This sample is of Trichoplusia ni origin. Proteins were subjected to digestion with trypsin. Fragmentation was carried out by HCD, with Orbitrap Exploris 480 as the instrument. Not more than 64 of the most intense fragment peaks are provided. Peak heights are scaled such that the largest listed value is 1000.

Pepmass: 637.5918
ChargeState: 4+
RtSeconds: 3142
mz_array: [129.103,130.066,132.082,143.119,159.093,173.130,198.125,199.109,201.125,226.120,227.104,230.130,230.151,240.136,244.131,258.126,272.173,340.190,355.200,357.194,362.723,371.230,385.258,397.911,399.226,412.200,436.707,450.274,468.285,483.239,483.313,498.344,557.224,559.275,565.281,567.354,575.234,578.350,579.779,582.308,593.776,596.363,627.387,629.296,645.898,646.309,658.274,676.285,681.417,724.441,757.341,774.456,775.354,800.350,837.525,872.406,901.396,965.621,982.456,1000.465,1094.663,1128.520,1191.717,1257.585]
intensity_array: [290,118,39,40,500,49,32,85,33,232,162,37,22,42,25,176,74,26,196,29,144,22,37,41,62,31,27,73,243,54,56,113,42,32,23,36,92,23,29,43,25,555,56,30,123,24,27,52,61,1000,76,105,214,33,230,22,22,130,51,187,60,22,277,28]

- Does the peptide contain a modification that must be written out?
  The answer is no.

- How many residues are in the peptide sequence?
  Number of residues: 22.

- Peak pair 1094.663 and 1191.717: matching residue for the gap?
  The two peaks differ by 97.054; this matches proline (P), residue mass 97.053.

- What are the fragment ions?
  * 159.093 = immonium W
* 173.130 = a2
* 198.125 = int PQ-CO
* 199.109 = int EP-CO
* 201.125 = b2
* 226.120 = int PQ
* 227.104 = int EP
* 230.130 = int WA-CO
* 230.151 = int TK
* 244.131 = int KD
* 258.126 = int WA
* 272.173 = y2
* 340.190 = int LPE
* 355.200 = int PEK
* 357.194 = int WAV
* 362.723 = y6 2+
* 371.230 = int EKL
* 385.258 = y3
* 397.911 = y10 3+
* 412.200 = int PQW
* 436.707 = b8 2+
* 468.285 = int PEKL
* 483.239 = int PQWA
* 483.313 = y8 2+
* 498.344 = y4
* 559.275 = b5
* 582.308 = int PQWAV
* 593.776 = b10 2+
* 596.363 = y10 2+
* 627.387 = y5
* 629.296 = b11 2+
* 645.898 = y11 2+
* 646.309 = b6
* 681.417 = y12 2+
* 724.441 = y6
* 757.341 = b7-H2O
* 774.456 = y13 2+
* 775.354 = b7
* 837.525 = y7
* 872.406 = b8
* 965.621 = y8
* 982.456 = b9-H2O
* 1000.465 = b9
* 1094.663 = y9
* 1191.717 = y10
* 1257.585 = b11

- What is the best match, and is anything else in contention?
  VTKDDSEPQWAVPEKLPEIIPR
How sure: confident

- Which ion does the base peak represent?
  Identity of m/z 724.441: y6 - the last 6 residues (PEIIPR), charge 1+.

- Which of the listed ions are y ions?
  y2, y3, y4, y5, y6, y7, y8, y9, y10, y11, y12 and y13.

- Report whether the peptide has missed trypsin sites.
  Yes; the enzyme missed 2, after K3 and K15.